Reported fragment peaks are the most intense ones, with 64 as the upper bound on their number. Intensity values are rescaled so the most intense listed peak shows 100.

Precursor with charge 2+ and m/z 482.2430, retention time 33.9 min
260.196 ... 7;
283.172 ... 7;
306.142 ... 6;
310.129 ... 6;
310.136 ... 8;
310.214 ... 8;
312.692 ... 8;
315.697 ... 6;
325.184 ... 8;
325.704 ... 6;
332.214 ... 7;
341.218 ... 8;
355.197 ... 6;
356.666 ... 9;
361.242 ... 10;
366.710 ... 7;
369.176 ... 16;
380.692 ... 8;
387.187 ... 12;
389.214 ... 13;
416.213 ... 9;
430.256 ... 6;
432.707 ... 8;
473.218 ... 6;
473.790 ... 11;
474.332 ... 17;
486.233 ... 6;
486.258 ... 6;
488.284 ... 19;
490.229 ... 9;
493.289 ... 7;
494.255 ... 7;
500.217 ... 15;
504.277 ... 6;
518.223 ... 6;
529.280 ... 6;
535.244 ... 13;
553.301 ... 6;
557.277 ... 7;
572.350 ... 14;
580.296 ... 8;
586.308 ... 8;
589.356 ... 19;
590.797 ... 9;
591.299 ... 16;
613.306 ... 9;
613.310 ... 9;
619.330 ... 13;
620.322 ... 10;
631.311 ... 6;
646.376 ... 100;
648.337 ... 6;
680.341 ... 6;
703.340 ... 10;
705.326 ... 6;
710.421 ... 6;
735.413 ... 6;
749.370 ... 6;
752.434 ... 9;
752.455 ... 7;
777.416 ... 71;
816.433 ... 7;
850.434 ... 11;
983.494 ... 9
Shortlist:
  GEMGDLTIK, probability 99%
Monoisotopic mass: 962.4743 Da
Mass error: -2.9 ppm
Intensity explained: 35%
Bonds covered: 6 of 8
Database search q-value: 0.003
Fragment ions: 260.196 y2, 361.242 y3, 387.187 int(GDLT), 389.214 y7^2, 474.332 y4, 589.356 y5, 646.376 y6, 777.416 y7

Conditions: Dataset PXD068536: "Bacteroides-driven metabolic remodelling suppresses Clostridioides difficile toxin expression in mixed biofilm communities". The sample analysed here came from Phocaeicola dorei CL02T00C15. The study asks how Bacteroides species change Clostridioides difficile toxin expression in mixed biofilms. Proteomics compares Phocaeicola (Bacteroides) dorei biofilms grown alone with biofilms co-cultured with C. difficile, three biological replicates each. Experimental condition: strain: CL02T00C15; medium: SAB+ broth. Digestion protease: trypsin. The experiment used timsTOF Pro as its mass spectrometer.